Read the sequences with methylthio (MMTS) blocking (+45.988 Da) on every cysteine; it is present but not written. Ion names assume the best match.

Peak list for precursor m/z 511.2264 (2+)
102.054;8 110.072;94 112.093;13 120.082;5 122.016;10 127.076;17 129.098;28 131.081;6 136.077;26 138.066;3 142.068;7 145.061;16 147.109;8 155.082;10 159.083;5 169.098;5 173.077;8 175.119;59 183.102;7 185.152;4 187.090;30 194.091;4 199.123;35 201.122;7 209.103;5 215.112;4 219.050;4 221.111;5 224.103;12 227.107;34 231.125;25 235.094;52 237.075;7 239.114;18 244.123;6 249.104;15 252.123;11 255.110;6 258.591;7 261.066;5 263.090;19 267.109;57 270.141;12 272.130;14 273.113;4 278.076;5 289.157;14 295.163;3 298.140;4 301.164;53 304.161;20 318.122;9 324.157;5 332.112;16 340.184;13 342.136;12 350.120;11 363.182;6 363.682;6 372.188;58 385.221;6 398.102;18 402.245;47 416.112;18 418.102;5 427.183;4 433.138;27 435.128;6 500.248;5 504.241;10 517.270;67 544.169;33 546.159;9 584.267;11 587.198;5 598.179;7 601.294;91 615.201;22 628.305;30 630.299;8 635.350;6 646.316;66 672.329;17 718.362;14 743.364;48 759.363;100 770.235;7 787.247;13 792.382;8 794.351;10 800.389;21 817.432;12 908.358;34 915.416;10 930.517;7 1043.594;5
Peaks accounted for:
175.119 → y1
304.161 → y2
504.241 → y4
601.294 → y5
672.329 → y6
759.363 → y7
908.358 → y8
263.090 → b2
350.120 → b3
584.267 → y5-NH3
332.112 → b3-H2O
235.094 → a2
298.140 → int PAE
427.183 → int PAEE
102.054 → imm E
Proposed peptide: LCSAPAEER
Confidence: 99%
Runners-up: none found
Calculated mass: 1020.4369 Da | Share of listed intensity explained: 26% | Bond coverage: 7 of 8 | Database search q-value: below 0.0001 | Protein match: Albumin (ALB, P19121) | Taxon: Gallus gallus | Neutral mass: 1020.438 Da

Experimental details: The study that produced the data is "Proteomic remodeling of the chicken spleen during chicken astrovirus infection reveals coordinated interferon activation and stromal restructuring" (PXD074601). The sample under study is from Gallus gallus. Protein cleavage by trypsin. Source instrument: Q Exactive.